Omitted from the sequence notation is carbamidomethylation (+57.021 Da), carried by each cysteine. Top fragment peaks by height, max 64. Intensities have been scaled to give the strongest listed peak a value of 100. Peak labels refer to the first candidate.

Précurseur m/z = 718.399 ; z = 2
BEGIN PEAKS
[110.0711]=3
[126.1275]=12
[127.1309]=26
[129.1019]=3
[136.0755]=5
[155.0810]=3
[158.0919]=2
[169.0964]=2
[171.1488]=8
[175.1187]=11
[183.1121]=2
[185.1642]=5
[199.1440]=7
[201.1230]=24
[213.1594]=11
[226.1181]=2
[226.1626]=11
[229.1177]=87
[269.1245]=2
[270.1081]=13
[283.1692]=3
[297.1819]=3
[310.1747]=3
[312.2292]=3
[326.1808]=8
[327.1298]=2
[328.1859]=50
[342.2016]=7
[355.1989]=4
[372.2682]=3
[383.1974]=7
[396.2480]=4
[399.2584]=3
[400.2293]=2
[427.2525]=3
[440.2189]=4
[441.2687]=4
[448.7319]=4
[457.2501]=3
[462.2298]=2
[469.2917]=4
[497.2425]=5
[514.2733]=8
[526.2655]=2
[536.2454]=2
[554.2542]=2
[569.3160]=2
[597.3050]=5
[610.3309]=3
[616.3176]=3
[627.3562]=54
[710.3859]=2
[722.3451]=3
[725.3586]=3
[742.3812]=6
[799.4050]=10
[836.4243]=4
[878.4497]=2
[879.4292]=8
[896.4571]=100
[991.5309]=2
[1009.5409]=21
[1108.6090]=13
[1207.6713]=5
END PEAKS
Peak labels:
y1+ +R 175.1187
y4+ +GPA 400.2293
y5+ +G 457.2501
y6+ +G 514.2733
y7+ +L 627.3562
y8+ +D 742.3812
y9+ +G 799.4050
y10+ +P 896.4571
y10++ 448.7319
y11+ +L 1009.5409
y12+ +V 1108.6090
y13+ +V 1207.6713
b2+ +VE 229.1177
b3+ +V 328.1859
b4+ +V 427.2525
y1-NH3+ 158.0919
y3-NH3+ 326.1808
y6-NH3+ 497.2425
y7-NH3+ 610.3309
y8-NH3+ 725.3586
y10-H2O+ 878.4497
y10-NH3+ 879.4292
y11-H2O+ 991.5309
b3-H2O+ 310.1747
a2+ 201.1230
a4+ 399.2584
int. PG 155.0810
int. PA 169.0964
int. VV-CO 171.1488
int. VL-CO 185.1642
int. VV 199.1440
int. VL 213.1594
int. GPA 226.1181
int. GGGP 269.1245
int. PGD 270.1081
int. VVL 312.2292
int. EVVL 441.2687
Sequence: VEVVLPGDLGGGPAR, 0.99
Formula: C63H106N18O20
Calculated monoisotopic mass: 1434.7831 Da
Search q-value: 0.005
Taxon: Actinosynnema pretiosum
Measured neutral mass: 1434.783 Da
Order taken from the database: V1-E2, G12-A14

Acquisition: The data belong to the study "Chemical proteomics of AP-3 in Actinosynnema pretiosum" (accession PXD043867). The sample originates from Actinosynnema pretiosum. Conditions of this sample: strain: ATCC 31280; material: mycelium cell lysate; genotype: wild type; extract: photoaffinity probe pull-down, streptavidin enrichment; tmt mix: dead-YNE control probe (126) and QG-YNE AP-3 probe (127). The proteins underwent trypsin digestion. These are HCD spectra acquired on Orbitrap Fusion Lumos.